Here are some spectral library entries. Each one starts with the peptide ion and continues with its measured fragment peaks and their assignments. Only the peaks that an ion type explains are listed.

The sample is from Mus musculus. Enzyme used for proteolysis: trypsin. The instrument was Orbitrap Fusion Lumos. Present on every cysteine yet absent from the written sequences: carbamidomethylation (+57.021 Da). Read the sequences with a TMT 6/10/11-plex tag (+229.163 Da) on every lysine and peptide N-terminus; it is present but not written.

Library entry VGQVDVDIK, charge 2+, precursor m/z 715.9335
(186.087,56) (internal GQ)
(230.170,1000) (whole tag)
(301.243,307) (a1+)
(329.238,233) (b1+)
(376.275,404) (y1+)
(386.259,132) (b2+)
(486.323,98) (a3+)
(489.359,666) (y2+)
(514.318,203) (b3+)
(585.393,96) (a4+)
(604.387,193) (y3+)
(613.387,124) (b4+)
(703.455,245) (y4+)
(707.423,49) (parent-NH3++)
(711.388,49) (b5-NH3+)
(728.414,406) (b5+)
(799.489,40) (a6+)
(818.481,141) (y5+)
(827.483,81) (b6+)
(917.548,69) (y6+)
(942.508,703) (b7+)
(1027.597,53) (y7-H2O+)
(1045.607,40) (y7+)
(1055.592,153) (b8+)
(1102.631,280) (y8+)
Certainty: very high

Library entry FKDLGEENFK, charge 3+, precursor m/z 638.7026
(120.080,35) (Imm-F)
(230.170,1000) (whole tag)
(349.242,60) (a1+)
(376.275,441) (y1+)
(377.237,68) (b1+)
(481.807,95) (b4++)
(510.319,56) (b5++)
(523.344,141) (y2+)
(632.699,82) (parent-H2O+++)
(766.430,116) (y4+)
(769.436,50) (y9++)
(849.522,859) (b3+)
(895.472,76) (y5+)
(952.493,134) (y6+)
(1065.577,198) (y7+)
(1120.676,141) (a6+)
(1148.672,245) (b6+)
(1180.607,85) (y8+)
(1391.756,259) (b8+)
Certainty: very high

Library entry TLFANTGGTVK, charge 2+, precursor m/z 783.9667
(219.113,30) (internal FA)
(230.170,1000) (whole tag)
(303.223,196) (a1+)
(331.217,449) (b1+)
(376.275,422) (y1+)
(416.307,120) (a2+)
(426.292,49) (b2-H2O+)
(444.302,395) (b2+)
(475.344,170) (y2+)
(563.375,144) (a3+)
(576.391,75) (y3+)
(591.370,424) (b3+)
(633.413,125) (y4+)
(662.407,255) (b4+)
(690.434,289) (y5+)
(776.450,246) (b5+)
(791.482,185) (y6+)
(887.514,39) (y7-H2O+)
(905.524,242) (y7+)
(934.519,44) (b7+)
(976.561,200) (y8+)
(991.541,54) (b8+)
(1064.596,39) (a9+)
(1092.587,134) (b9+)
(1123.628,204) (y9+)
(1173.641,46) (b10-H2O+)
(1191.656,46) (b10+)
(1236.712,142) (y10+)
Certainty: very high